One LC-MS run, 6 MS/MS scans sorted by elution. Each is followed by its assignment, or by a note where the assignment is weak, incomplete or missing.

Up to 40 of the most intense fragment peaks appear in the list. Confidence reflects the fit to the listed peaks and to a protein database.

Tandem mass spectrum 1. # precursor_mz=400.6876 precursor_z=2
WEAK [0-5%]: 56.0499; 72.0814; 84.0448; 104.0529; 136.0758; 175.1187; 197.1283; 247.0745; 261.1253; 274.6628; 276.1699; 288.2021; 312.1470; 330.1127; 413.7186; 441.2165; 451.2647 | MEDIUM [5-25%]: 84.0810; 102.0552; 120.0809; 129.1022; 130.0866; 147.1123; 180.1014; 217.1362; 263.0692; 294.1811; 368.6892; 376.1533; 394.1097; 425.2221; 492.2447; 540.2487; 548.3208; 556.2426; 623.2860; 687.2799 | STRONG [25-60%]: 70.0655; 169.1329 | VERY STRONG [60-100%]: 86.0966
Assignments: nothing assigned
Proposed sequence: unassigned

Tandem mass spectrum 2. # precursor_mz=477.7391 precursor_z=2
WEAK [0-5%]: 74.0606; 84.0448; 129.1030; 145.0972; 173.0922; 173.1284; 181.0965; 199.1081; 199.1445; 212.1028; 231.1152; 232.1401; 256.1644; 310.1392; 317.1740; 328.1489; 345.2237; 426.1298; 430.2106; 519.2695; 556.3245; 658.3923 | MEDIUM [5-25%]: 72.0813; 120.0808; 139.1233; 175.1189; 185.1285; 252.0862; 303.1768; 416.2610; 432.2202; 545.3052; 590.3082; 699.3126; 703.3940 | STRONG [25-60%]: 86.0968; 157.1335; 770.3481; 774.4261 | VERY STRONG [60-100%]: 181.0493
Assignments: nothing assigned
Proposed sequence: unknown

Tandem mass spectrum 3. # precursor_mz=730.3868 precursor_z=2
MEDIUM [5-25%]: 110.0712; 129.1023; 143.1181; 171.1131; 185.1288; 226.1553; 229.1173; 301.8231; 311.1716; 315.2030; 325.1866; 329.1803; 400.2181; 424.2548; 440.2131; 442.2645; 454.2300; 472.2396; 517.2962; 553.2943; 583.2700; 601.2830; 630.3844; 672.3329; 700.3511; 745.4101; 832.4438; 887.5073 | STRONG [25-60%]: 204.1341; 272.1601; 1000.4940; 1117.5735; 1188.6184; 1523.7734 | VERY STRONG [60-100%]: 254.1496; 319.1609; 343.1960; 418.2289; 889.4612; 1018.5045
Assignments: nothing assigned
Proposed sequence: no reliable match

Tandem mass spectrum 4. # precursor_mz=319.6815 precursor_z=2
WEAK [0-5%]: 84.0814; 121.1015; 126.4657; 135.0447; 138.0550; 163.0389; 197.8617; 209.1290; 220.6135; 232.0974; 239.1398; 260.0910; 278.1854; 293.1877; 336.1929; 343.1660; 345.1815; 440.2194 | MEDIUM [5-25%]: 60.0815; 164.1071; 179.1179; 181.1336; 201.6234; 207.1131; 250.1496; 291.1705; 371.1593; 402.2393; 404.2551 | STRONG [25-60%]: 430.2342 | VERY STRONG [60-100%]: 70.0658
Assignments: nothing assigned
Proposed sequence: unknown

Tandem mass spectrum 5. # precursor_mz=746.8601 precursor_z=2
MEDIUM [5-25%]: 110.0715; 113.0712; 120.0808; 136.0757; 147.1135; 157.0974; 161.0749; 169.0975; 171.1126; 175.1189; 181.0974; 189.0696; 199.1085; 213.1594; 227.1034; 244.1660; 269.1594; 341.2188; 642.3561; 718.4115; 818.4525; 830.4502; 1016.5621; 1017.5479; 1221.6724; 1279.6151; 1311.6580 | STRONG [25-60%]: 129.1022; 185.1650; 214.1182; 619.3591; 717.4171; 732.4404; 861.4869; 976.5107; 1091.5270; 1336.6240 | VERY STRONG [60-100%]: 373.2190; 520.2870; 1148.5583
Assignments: nothing assigned
Proposed sequence: no confident match

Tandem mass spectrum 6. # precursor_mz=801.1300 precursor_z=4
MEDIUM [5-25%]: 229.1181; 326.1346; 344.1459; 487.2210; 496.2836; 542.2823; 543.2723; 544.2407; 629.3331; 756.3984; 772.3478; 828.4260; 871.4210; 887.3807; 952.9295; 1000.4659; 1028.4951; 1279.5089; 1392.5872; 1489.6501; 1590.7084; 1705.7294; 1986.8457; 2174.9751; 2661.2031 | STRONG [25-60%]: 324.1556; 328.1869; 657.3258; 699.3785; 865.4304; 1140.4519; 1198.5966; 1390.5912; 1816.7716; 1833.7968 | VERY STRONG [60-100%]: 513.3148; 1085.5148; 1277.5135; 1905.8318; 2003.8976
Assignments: nothing assigned
Proposed sequence: unidentified

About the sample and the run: The sample comes from Sordaria macrospora. Sample details: strain: R19027 (wild type); genotype: wild type; genome: PRJNA391581; material: mycelium; time: 7 days; medium: BMM liquid medium; method: trypsin digestion, pH 8. The digest was prepared with trypsin.